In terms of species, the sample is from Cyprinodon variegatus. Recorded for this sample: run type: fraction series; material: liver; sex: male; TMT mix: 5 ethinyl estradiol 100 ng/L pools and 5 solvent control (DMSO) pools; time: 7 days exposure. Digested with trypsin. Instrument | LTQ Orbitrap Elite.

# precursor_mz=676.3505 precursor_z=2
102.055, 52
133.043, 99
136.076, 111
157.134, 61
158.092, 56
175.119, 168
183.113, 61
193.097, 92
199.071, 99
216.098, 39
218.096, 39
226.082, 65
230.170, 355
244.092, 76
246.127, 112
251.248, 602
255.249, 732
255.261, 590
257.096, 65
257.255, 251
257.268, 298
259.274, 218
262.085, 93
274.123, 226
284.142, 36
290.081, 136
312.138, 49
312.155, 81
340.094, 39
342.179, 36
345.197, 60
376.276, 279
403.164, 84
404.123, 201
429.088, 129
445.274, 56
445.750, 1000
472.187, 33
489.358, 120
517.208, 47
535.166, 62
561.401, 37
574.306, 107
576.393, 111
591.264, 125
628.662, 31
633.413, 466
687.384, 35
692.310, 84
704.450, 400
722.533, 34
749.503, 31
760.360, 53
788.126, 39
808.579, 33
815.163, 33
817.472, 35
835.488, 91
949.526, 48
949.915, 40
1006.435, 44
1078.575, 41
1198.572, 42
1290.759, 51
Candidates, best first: {"LC[Carbamidomethyl]ENMAGSLK[TMT6plex]": "99%"}
Formula: C53[13C]4H99N14[15N]O18S2
Theoretical neutral mass: 1350.6838 Da
Mass error: +1.9 ppm
Share of listed intensity explained: 32%
From protein: Catalase (A0A3Q2EEA2)
Species: Cyprinodon variegatus
Precursor neutral mass: 1350.686 Da
Stretches of unproven order: L1-C2
Fragment annotation: 102.06 = Imm-E | 133.04 = Imm-C(cam) | 216.10 = int(AGS) | 230.17 = intact tag | 246.13 = a2 | 274.12 = b2 | 376.28 = y1 | 403.16 = b3 | 404.12 = int(C[Carbamidomethyl]EN) | 489.36 = y2 | 517.21 = b4 | 535.17 = int(C[Carbamidomethyl]ENM) | 576.39 = y3 | 633.41 = y4 | 704.45 = y5 | 817.47 = y6-H2O | 835.49 = y6 | 949.53 = y7 | 1078.58 = y8